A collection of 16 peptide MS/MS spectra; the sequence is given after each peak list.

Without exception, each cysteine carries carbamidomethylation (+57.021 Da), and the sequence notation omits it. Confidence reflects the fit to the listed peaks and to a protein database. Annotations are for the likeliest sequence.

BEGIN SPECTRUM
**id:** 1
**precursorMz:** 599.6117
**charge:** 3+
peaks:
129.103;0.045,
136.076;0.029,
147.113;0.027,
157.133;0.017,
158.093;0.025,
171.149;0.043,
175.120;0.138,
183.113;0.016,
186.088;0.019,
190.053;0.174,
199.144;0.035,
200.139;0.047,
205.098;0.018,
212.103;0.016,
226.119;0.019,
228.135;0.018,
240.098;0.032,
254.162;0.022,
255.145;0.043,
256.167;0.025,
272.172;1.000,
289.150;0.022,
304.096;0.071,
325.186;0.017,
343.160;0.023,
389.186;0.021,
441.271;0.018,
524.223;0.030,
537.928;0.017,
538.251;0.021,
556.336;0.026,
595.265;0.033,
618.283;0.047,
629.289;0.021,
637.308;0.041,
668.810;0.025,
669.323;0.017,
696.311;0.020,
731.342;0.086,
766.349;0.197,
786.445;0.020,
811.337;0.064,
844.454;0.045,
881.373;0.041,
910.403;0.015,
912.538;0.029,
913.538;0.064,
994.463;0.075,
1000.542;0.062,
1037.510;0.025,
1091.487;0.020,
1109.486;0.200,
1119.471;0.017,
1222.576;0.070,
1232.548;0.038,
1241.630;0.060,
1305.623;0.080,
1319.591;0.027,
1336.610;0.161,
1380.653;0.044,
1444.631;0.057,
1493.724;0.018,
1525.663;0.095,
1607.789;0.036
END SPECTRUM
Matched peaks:
y1 +R	175.120
y2 +P	272.172
y8	1037.510
y11 +DLD	1380.653
y12 +I	1493.724
y13 +N	1607.789
b1 +(+42.01)-M(+15.99)	190.053
b2 +N	304.096
b12	1525.663
y1-NH3	158.093
y2-H2O	254.162
y2-NH3	255.145
b2-CH4SO	240.098
a3	389.186
internal NI-CO	200.139
internal NI	228.135
internal NID	343.160
Shortlist: {"(+42.01)-M(+15.99)NIDLDHREDLDPR": "90%"}
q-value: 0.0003

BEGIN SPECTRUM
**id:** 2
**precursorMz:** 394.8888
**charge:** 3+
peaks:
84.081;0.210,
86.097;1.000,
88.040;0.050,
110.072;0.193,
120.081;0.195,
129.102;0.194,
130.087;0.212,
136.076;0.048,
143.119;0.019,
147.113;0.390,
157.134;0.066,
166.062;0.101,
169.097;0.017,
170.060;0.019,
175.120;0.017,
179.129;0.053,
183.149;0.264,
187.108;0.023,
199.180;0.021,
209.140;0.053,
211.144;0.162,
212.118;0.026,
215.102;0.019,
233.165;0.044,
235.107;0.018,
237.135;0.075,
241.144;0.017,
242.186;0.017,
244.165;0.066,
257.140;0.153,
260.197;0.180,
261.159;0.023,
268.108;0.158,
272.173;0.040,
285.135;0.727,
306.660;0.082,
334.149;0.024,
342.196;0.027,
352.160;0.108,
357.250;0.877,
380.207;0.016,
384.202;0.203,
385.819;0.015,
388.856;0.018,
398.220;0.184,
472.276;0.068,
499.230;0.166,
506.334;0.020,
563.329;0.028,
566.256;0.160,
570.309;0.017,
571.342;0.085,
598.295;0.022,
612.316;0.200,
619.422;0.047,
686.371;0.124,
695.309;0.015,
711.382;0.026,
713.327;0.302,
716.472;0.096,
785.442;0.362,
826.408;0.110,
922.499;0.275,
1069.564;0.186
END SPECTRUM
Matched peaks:
y1 +K	147.113
y2 +L	260.197
y3 +P	357.250
y3^2+	179.129
y4 +D	472.276
y5 +V	571.342
y6 +D	686.371
y7 +V	785.442
y8 +H	922.499
y9 +F	1069.564
b2 +IF	261.159
b3 +H	398.220
b5 +VD	612.316
b5^2+	306.660
b6 +V	711.382
b7 +D	826.408
y1-H2O	129.102
y1-NH3	130.087
y2-H2O	242.186
b3-H2O	380.207
a2	233.165
internal PL-CO	183.149
internal VD-CO	187.108
internal HV-CO	209.140
internal PL	211.144
internal VD	215.102
internal HV	237.135
internal FH-CO	257.140
internal FH	285.135
internal HVD	352.160
internal FHV	384.202
internal FHVD	499.230
immonium K-NH3	84.081
immonium L/I	86.097
immonium D	88.040
immonium H	110.072
immonium F	120.081
Shortlist: {"IFHVDVDPLK": "99%"}
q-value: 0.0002

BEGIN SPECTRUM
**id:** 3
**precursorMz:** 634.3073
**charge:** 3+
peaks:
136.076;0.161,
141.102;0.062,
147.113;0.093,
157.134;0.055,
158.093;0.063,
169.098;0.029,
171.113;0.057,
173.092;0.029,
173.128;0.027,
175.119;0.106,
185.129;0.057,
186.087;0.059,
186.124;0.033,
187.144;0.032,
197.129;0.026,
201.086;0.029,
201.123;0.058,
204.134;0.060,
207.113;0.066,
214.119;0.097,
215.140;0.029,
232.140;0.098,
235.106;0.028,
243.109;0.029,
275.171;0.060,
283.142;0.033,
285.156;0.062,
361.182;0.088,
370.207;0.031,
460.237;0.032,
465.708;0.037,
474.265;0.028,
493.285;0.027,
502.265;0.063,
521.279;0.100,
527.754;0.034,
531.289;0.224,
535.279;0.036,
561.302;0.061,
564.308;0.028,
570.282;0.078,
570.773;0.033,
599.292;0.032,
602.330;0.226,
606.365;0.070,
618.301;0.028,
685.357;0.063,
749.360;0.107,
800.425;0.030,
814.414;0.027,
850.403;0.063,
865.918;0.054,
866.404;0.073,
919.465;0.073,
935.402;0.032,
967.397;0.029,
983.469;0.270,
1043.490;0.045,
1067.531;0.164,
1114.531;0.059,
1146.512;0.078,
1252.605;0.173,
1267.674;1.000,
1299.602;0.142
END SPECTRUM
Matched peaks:
y1 +R	175.119
y2 +G	232.140
y3 +E	361.182
y4 +I	474.265
y5 +G	531.289
y6 +A	602.330
y7 +M(+15.99)	749.360
y11	1146.512
b2 +LA	185.129
b4 +QG	370.207
b13	1299.602
y1-NH3	158.093
y7-CH4SO	685.357
y17-NH3^2+	850.403
a2	157.134
Shortlist: {"LAQGLQSGPGNEM(+15.99)AGIEGR": "90%"}
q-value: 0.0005

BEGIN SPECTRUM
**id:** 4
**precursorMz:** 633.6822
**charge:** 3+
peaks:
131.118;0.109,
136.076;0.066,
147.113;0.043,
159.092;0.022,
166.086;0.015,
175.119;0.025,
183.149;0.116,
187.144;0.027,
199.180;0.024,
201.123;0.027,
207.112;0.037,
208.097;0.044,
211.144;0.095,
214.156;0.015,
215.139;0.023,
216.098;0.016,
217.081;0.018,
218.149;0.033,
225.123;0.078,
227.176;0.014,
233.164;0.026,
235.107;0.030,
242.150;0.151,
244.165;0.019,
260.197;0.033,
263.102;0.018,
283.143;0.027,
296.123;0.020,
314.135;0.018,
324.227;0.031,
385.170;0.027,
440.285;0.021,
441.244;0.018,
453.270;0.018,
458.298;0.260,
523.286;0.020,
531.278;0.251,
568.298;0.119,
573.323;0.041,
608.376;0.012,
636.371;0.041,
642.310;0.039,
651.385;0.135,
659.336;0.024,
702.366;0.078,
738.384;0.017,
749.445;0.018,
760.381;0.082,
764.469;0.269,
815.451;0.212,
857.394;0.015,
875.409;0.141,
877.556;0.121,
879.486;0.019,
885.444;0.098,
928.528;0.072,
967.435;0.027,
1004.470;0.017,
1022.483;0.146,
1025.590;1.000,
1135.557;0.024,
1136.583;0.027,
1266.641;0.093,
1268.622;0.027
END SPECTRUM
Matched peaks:
y1 +K	147.113
y2 +A	218.149
y5 +PSE	531.278
y6 +Q	659.336
y7 +T	760.381
y8 +D	875.409
y9 +F	1022.483
y10 +L	1135.557
b5	441.244
b7 +PL	651.385
b8 +L	764.469
b9 +L	877.556
y2-NH3	201.123
y6-NH3	642.310
y8-H2O	857.394
y9-H2O	1004.470
internal TGG	216.098
internal PSE-H2O	296.123
internal PSE	314.135
internal PLL	324.227
internal PSEA	385.170
internal PTGGPL	523.286
Shortlist: {"KPTGGPLLLFDTQPSEAK": "90%"}
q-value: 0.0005

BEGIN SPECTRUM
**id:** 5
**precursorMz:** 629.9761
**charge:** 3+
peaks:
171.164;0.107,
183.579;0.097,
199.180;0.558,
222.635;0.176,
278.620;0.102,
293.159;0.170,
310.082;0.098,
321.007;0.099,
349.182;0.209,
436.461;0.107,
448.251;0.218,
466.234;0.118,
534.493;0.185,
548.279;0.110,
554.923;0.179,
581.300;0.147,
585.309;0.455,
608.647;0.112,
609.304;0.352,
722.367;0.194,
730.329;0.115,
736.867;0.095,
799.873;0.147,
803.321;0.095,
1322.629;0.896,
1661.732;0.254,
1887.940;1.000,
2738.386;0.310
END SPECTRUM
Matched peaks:
y3 +SSR	349.182
y4 +V	448.251
y5 +H	585.309
y5^2+	293.159
y6 +H	722.367
y11	1322.629
y14 +DSH	1661.732
b5-H2O	548.279
a2	199.180
Shortlist: {"LIDSHPNM(+15.99)ELHHVSSR": "90%"}
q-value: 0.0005

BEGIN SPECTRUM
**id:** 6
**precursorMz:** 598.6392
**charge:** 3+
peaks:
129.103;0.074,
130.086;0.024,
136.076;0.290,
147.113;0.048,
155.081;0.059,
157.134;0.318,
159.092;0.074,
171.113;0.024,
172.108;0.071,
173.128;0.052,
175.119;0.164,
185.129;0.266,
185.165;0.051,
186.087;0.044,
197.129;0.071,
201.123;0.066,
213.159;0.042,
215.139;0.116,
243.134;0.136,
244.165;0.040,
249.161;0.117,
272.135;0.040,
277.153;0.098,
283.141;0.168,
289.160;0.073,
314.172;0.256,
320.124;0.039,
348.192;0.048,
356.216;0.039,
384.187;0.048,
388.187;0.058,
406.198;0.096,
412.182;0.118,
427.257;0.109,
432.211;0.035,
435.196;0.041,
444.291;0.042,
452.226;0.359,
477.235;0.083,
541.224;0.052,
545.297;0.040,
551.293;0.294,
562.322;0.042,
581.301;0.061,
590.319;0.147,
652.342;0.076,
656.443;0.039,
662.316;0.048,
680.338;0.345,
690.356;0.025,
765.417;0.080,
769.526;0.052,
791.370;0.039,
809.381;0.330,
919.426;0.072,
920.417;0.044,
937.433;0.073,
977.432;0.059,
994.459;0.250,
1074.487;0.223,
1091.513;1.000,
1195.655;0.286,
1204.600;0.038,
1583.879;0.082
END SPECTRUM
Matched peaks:
y1 +R	175.119
y2 +N	289.160
y3 +Y	452.226
y4 +V	551.293
y5 +E	680.338
y6 +E	809.381
y7 +Q	937.433
y8 +G	994.459
y9 +P	1091.513
y10 +L	1204.600
b2 +AL	185.129
b3 +E	314.172
b4 +I	427.257
b5 +Y	590.319
y2-NH3	272.135
y3-NH3	435.196
y6-H2O	791.370
y7-H2O	919.426
y7-NH3	920.417
y8-NH3	977.432
y9-NH3	1074.487
a2	157.134
a5	562.322
internal PG	155.081
internal GQ	186.087
internal LE-CO	215.139
internal LE	243.134
internal IY-CO	249.161
internal IY	277.153
internal PGQ	283.141
internal LEI	356.216
internal EIY-H2O	388.187
internal EIY	406.198
internal PGQE	412.182
internal PGQEE	541.224
immonium Y	136.076
Shortlist: {"ALEIYLPGQEEVYNR": "99%"}
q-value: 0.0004

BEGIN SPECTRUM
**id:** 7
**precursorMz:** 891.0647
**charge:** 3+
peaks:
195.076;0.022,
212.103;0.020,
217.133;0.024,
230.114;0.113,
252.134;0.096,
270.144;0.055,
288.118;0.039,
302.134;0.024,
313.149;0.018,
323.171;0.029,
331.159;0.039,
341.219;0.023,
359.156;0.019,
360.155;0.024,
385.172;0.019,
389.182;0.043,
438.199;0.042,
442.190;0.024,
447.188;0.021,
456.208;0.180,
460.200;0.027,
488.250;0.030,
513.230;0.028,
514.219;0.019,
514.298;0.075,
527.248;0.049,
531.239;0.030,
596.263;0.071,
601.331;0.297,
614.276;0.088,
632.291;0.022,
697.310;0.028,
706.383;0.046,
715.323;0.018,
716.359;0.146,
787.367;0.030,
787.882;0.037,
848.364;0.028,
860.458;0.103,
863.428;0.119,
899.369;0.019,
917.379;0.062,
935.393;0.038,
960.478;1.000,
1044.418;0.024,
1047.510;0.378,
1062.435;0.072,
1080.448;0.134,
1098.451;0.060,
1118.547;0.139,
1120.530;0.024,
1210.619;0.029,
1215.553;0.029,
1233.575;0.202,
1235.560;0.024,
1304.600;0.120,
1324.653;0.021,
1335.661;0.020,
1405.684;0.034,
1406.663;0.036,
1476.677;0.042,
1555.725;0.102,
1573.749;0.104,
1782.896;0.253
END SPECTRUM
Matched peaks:
y4	514.298
y5 +S	601.331
y6 +D	716.359
y7 +F	863.428
y8 +P	960.478
y9 +S	1047.510
y10 +A	1118.547
y11 +D	1233.575
y12 +A	1304.600
y14 +AT	1476.677
y15 +P	1573.749
y15^2+	787.367
b2 +TQ	230.114
b3 +T	331.159
b4 +E	460.200
b5 +A	531.239
b6 +T	632.291
b8 +TD	848.364
b9 +S	935.393
b10 +Y	1098.451
y11-H2O	1215.553
y15-H2O	1555.725
b2-H2O	212.103
b3-H2O	313.149
b4-H2O	442.190
b5-H2O	513.230
b5-NH3	514.219
b6-H2O	614.276
b7-H2O	715.323
b9-H2O	917.379
b10-H2O	1080.448
internal PAT-H2O	252.134
internal PAT	270.144
internal TAD	288.118
internal TEA	302.134
internal QTE	359.156
internal PFD	360.155
internal SPFD	447.188
internal PATAD	456.208
internal PATADA	527.248
Shortlist: {"TQTEATTDSYPATADASPFDSPLER": "90%"}
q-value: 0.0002

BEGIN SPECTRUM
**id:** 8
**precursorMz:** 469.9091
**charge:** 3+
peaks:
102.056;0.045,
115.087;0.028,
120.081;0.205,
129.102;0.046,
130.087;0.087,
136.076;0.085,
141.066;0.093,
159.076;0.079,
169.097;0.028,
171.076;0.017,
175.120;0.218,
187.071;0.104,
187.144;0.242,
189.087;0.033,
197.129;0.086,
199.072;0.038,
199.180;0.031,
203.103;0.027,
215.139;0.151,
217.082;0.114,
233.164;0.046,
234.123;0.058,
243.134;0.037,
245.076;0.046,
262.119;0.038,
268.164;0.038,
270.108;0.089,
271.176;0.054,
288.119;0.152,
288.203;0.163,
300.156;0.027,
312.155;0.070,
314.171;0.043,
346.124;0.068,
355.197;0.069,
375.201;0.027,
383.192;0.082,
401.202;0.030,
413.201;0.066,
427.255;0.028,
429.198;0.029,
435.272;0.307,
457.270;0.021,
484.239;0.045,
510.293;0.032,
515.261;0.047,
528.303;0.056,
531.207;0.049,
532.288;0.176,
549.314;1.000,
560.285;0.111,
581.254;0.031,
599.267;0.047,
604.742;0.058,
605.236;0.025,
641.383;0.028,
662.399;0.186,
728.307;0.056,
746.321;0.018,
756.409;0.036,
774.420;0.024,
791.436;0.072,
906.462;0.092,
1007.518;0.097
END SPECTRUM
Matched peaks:
y1 +R	175.120
y2 +L	288.203
y3 +F	435.272
y4 +N	549.314
y5 +I	662.399
y6 +E	791.436
y7 +D	906.462
y8 +T	1007.518
b2 +AD	187.071
b3 +T	288.119
b4 +L	401.202
b7 +TDE	746.321
y2-NH3	271.176
y4-NH3	532.288
y6-NH3	774.420
b3-H2O	270.108
b4-H2O	383.192
b5-H2O	484.239
b6-H2O	599.267
b7-H2O	728.307
a2	159.076
internal TL-CO	187.144
internal DT-CO	189.087
internal TL-H2O	197.129
internal DT-H2O	199.072
internal TL	215.139
internal DT	217.082
internal NF-CO	234.123
internal EI	243.134
internal DE	245.076
internal NF	262.119
internal TDE	346.124
internal INF	375.201
immonium E	102.056
immonium F	120.081
Shortlist: {"ADTLTDEINFLR": "99%"}
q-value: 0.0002

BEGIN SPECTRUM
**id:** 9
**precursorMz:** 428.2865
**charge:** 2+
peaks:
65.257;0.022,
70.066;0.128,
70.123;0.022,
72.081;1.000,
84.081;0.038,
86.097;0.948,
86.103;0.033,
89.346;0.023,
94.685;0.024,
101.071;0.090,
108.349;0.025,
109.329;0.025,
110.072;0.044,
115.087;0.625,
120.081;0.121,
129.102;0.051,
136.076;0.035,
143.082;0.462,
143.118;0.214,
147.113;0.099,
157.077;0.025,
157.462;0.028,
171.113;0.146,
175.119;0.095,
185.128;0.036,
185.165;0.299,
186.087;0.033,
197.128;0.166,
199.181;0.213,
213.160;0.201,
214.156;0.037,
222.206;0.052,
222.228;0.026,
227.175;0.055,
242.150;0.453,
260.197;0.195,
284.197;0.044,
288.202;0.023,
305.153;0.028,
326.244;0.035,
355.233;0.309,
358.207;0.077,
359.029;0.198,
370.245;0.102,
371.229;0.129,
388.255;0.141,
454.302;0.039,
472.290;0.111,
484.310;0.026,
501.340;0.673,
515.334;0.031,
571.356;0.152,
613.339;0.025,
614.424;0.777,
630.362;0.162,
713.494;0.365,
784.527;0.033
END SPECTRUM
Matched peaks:
y1 +K	147.113
y2 +I	260.197
y3 +Q	388.255
y4 +L	501.340
y5 +L	614.424
y6 +V	713.494
y7 +A	784.527
b2 +AA	143.082
b3 +V	242.150
b4 +L	355.233
y1-H2O	129.102
y3-H2O	370.245
y3-NH3	371.229
y4-NH3	484.310
a2	115.087
a3	214.156
internal AV-CO	143.118
internal AV	171.113
internal VL-CO	185.165
internal LL-CO	199.181
internal VL	213.160
internal LL	227.175
internal AVL	284.197
internal VLL	326.244
internal VLLQ	454.302
immonium V	72.081
immonium K-NH3	84.081
immonium L/I	86.097
immonium Q	101.071
Shortlist: {"AAVLLQIK": "99%"}
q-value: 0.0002

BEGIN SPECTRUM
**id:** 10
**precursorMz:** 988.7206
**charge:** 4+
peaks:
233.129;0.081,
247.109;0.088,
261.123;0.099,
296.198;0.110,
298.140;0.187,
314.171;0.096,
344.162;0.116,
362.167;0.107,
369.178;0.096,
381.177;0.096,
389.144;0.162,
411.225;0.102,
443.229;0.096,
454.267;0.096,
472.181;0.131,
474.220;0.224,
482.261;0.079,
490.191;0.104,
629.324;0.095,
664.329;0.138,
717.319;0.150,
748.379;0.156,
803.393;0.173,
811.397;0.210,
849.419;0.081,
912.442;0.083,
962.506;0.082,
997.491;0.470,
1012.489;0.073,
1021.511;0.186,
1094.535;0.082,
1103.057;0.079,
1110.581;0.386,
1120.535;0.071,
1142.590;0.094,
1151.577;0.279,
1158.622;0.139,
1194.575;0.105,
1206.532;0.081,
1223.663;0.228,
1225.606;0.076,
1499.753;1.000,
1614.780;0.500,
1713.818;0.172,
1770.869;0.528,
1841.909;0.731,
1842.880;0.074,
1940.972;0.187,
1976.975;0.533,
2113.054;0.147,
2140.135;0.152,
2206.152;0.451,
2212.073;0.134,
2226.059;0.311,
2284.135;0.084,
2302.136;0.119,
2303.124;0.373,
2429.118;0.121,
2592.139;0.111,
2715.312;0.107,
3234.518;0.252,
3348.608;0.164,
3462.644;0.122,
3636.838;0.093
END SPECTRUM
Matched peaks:
y7	664.329
y8 +F	811.397
y10 +SV	997.491
y11 +I	1110.581
y12 +L	1223.663
y17	1841.909
y19^2+ +EA	1021.511
y20 +A	2113.054
y21 +V	2212.073
y23^2+ +TH	1225.606
y30	3348.608
y31 +N	3462.644
b3 +(-17.03)-QYN	389.144
b4 +T	490.191
b6 +NL	717.319
b21	2429.118
b22 +Y	2592.139
y17-H2O^2+	912.442
y19-H2O^2+	1012.489
b4-H2O	472.181
b21-NH3^2+	1206.532
a2	247.109
Shortlist: {"(-17.03)-QYNTNLNEYLHETHVAEAGFNYHLISVFGSQSTGK": "90%"}
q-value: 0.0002

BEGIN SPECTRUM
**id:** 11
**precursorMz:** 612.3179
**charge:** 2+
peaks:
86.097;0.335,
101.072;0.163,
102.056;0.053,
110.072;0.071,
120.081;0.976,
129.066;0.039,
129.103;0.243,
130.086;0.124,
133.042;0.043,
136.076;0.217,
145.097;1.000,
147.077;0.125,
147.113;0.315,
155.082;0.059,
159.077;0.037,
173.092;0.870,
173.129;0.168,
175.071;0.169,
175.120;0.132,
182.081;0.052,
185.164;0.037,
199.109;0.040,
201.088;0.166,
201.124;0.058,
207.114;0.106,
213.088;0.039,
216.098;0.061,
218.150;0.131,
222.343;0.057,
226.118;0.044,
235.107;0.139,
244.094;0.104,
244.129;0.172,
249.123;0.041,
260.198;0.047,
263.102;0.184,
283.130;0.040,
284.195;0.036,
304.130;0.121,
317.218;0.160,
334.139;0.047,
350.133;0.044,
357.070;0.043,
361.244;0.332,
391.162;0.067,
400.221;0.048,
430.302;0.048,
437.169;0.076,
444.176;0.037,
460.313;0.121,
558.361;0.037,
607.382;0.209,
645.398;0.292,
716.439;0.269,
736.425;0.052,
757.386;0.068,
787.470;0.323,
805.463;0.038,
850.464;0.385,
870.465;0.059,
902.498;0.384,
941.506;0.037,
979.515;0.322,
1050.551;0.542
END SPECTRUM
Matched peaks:
y1 +K	147.113
y2 +A	218.150
y3 +V	317.218
y4 +I	430.302
y5 +Q	558.361
y6 +S	645.398
y7 +A	716.439
y8 +A	787.470
y9 +D	902.498
b2 +SS	175.071
b4 +FD	437.169
y1-H2O	129.103
y1-NH3	130.086
y2-NH3	201.124
b3-H2O	304.130
a2	147.077
internal FDA	334.139
internal SFD	350.133
internal ASQI	400.221
immonium L/I	86.097
immonium Q	101.072
immonium F	120.081
Shortlist: {"SSFDAASQIVAK": "99%"}
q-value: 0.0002

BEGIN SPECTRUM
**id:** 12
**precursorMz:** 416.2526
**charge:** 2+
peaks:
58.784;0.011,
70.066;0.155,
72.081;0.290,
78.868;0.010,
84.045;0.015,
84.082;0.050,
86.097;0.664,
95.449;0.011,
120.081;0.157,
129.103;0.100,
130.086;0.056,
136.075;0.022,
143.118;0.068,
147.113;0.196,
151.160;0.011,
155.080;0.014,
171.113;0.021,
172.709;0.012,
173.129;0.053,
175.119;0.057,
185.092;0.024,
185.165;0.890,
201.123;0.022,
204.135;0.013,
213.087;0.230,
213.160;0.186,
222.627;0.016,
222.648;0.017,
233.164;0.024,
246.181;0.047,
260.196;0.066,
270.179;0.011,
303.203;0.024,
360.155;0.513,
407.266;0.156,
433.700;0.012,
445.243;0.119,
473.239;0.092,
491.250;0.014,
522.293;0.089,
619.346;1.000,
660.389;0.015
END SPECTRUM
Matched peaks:
y1 +K	147.113
y2 +I	260.196
y3 +F	407.266
y4 +D	522.293
y5 +P	619.346
b2 +LV	213.160
y1-H2O	129.103
y1-NH3	130.086
a2	185.165
internal PD-CO	185.092
internal PD	213.087
internal PDF	360.155
internal PDFI	473.239
immonium P	70.066
immonium V	72.081
immonium K-NH3	84.082
immonium L/I	86.097
immonium F	120.081
Shortlist: {"LVPDFIK": "99%"}
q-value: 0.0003

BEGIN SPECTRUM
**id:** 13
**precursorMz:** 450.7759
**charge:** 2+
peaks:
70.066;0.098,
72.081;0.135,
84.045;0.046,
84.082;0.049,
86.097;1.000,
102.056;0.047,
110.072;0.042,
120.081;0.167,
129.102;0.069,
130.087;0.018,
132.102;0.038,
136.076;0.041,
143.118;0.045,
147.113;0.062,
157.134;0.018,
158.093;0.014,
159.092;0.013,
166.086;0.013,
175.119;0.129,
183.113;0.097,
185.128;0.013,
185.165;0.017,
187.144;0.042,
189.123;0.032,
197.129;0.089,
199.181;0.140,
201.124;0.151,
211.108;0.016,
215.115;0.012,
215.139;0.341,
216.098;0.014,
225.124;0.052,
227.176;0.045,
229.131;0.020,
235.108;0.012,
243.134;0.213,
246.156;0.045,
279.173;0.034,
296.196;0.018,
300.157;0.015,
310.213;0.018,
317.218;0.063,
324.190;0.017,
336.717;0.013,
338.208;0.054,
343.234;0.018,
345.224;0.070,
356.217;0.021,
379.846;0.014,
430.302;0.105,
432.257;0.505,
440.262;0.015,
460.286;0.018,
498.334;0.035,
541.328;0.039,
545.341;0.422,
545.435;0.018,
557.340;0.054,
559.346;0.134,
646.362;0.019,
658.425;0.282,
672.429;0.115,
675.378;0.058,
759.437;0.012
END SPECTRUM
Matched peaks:
y1 +R	175.119
y2 +A	246.156
y3 +V	345.224
y4 +S	432.257
y5 +L	545.341
y6 +L	658.425
b2 +EL	243.134
b3 +L	356.217
y1-NH3	158.093
y2-NH3	229.131
b2-H2O	225.124
b3-H2O	338.208
a1	102.056
a2	215.139
internal LS-H2O	183.113
internal LL-CO	199.181
internal LS	201.124
internal LL	227.176
immonium V	72.081
immonium E-H2O	84.045
immonium L/I	86.097
Shortlist: {"ELLLSVAR": "90%"}
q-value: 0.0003

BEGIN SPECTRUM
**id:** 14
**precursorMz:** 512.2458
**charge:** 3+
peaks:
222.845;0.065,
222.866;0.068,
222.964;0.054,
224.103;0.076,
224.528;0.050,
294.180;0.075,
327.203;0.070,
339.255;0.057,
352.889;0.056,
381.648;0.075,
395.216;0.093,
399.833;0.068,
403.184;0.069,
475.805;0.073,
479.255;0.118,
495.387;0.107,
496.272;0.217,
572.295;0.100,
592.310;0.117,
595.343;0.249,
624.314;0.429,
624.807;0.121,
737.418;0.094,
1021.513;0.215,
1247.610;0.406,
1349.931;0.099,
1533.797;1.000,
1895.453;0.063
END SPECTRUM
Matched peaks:
y2 +FK	294.180
y4 +TT	496.272
y5 +V	595.343
y7 +AA	737.418
y9 +HM(+15.99)	1021.513
y11 +PE	1247.610
y11^2+	624.314
y4-NH3	479.255
y11-CH4SO^2+	592.310
Shortlist: {"EGTPEHM(+15.99)AAVTTFK": "90%"}
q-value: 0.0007

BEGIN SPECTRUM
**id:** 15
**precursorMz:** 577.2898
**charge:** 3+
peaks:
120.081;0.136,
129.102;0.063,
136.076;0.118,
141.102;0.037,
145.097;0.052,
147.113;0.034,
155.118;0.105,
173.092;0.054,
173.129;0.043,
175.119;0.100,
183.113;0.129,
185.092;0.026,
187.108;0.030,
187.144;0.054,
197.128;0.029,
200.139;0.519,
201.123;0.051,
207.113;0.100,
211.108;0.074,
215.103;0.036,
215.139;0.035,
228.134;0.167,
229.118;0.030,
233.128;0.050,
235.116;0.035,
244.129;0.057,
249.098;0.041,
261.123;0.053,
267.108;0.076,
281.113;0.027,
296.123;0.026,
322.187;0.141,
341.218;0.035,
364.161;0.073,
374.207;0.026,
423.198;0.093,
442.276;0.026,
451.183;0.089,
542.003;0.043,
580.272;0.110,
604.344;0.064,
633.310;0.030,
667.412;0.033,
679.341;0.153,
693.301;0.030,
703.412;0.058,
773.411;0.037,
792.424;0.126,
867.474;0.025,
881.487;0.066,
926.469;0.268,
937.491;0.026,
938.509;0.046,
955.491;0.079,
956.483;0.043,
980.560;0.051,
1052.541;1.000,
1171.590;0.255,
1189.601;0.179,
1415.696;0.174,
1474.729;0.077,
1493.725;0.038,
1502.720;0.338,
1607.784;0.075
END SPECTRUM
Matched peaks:
y1 +R	175.119
y2 +F	322.187
y4 +EE	580.272
y5 +V	679.341
y6 +I	792.424
y7 +Y	955.491
y8 +P	1052.541
y9 +H	1189.601
y11 +PE	1415.696
y12 +S	1502.720
b2 +NL	228.134
y9-H2O	1171.590
b2-NH3	211.108
a2	200.139
internal LS-CO	173.129
internal LS-H2O	183.113
internal SP	185.092
internal LS	201.123
internal VE	229.118
internal PY-CO	233.128
internal EH-H2O	249.098
internal PY	261.123
internal EH	267.108
internal PEH	364.161
internal PYI	374.207
immonium F	120.081
immonium Y	136.076
Shortlist: {"NLSPEHPYIVEEFR": "99%"}
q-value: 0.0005

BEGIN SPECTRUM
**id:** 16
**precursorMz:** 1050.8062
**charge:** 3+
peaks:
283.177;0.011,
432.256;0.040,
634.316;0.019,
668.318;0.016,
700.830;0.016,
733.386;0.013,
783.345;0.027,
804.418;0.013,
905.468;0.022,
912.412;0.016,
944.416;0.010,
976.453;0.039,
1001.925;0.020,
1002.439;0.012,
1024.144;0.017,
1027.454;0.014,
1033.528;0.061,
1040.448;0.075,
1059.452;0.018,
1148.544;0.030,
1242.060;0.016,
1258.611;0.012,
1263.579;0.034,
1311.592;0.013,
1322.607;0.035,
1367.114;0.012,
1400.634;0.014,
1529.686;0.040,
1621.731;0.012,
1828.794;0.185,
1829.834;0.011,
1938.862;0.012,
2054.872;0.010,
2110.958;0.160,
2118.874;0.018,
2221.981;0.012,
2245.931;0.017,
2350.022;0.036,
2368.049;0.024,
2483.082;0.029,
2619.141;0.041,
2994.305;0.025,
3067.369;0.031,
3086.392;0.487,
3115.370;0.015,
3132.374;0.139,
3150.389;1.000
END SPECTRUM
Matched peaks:
y4	432.256
y6 +SD	634.316
y7 +V	733.386
y8 +A	804.418
y9 +T	905.468
y11 +GA	1033.528
y12 +D	1148.544
y13 +D	1263.579
y14 +H	1400.634
y14^2+	700.830
y15 +E	1529.686
y18 +PSD	1828.794
y21 +PGK	2110.958
y23 +QE	2368.049
y24 +D	2483.082
y24^2+	1242.060
y26^2+ +LH	1367.114
y29 +GGM(+15.99)	2994.305
b7	668.318
b8 +D	783.345
b10 +QE	1040.448
b13 +PGK	1322.607
b16 +PSD	1621.731
b18^2+ +EH	944.416
b19^2+ +D	1001.925
b20^2+ +D	1059.452
b22 +GA	2245.931
y19-H2O	1938.862
y22-H2O	2221.981
y23-H2O	2350.022
b10-CH4SO	976.453
b13-CH4SO	1258.611
parent	3150.389
internal PGK	283.177
Shortlist: {"VGGGM(+15.99)LHDQEPGKPSDEHDDGATAVSDSAVR": "99%"}
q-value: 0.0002

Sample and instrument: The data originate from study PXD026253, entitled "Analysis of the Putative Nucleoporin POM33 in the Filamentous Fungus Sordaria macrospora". Sample from Sordaria macrospora. The study asks which proteins interact with the putative nucleoporin POM33 in Sordaria macrospora, and whether it anchors the STRIPAK complex. TagRFP-T pulldowns from a POM33-TagRFP-T complemented deletion strain were compared with a free TagRFP-T control strain, with three biological replicates in two independent experiments, followed by label-free quantification. Digest: trypsin. Which instrument? Q Exactive HF. The software merged each recognised isotope cluster into one peak at charge 1.